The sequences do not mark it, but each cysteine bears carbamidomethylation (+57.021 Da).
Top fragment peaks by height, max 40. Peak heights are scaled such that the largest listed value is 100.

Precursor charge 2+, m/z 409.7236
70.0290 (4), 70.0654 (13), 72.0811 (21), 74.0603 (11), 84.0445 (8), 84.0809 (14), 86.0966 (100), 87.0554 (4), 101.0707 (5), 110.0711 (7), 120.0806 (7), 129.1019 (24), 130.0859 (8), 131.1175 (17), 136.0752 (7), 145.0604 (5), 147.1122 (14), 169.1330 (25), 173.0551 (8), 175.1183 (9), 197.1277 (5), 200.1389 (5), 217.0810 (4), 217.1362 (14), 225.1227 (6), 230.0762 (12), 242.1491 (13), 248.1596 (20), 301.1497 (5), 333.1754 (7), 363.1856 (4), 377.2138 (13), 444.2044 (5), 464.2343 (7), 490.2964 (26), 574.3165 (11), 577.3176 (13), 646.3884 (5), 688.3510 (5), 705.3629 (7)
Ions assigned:
- 147.1122: y1 +K
- 333.1754: y3 +GE
- 574.3165: y5 +IQ
- 705.3629: y6 +M
- 129.1019: y1-H2O
- 130.0859: y1-NH3
- 444.2044: y4-NH3
- 217.1362: a2
- 84.0445: Imm-E-H2O
- 84.0809: Imm-K-NH3
- 86.0966: Imm-L/I
- 101.0707: Imm-Q
Putative peptide: LMIQGEK - 80% or DNVLTTR - 15%
More than one peptide fits the precursor and some of the fragments.
Neutral mass: 817.433 Da

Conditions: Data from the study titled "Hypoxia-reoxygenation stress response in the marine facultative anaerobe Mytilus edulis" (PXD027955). The material is from Mytilus edulis. Proteolysis: trypsin. MS/MS acquired on Q Exactive.